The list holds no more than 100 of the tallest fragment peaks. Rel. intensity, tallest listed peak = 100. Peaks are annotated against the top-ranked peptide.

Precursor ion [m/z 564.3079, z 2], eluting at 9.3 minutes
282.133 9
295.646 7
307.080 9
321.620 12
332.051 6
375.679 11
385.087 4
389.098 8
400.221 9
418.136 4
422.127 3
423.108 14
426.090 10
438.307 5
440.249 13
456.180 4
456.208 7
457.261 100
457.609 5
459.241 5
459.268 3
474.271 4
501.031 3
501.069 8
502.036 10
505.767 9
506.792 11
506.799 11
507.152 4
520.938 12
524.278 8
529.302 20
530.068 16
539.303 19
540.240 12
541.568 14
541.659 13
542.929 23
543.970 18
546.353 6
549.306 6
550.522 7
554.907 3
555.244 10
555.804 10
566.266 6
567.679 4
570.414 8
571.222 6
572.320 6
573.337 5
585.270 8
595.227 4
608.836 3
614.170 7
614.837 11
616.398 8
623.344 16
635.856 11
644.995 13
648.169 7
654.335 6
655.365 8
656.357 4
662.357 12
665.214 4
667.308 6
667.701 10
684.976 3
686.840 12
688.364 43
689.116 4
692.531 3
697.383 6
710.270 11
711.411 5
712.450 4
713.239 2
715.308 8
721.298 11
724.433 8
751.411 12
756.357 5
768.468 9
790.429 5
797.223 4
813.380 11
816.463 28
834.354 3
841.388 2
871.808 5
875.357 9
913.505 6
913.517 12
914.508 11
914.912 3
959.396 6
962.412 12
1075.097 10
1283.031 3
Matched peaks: 400.221 y7-NH3++ | 440.249 b4+ | 457.261 y8++ | 474.271 y4+ | 506.792 y9++ | 573.337 y5+ | 654.335 b6+ | 688.364 y6+ | 816.463 y7+ | 913.505 y8+
Proposed sequence: DVPKDVTRPT (99%)
Theoretical neutral mass: 1126.5982 Da; Precursor error: +2.7 ppm; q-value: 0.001; Protein: Small ribosomal subunit protein uS10m (Mrps10, Q80ZK0); Taxon: Mus musculus

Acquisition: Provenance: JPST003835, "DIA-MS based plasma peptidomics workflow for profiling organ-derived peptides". Species: Mus musculus. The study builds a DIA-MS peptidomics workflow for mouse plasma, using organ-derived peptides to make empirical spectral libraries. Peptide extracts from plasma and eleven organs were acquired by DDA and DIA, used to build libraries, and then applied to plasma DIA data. Conditions of this sample: material: liver; extract: endogenous peptide extract. Protease treatment was omitted before the peptides were measured. MS instrument: timsTOF HT.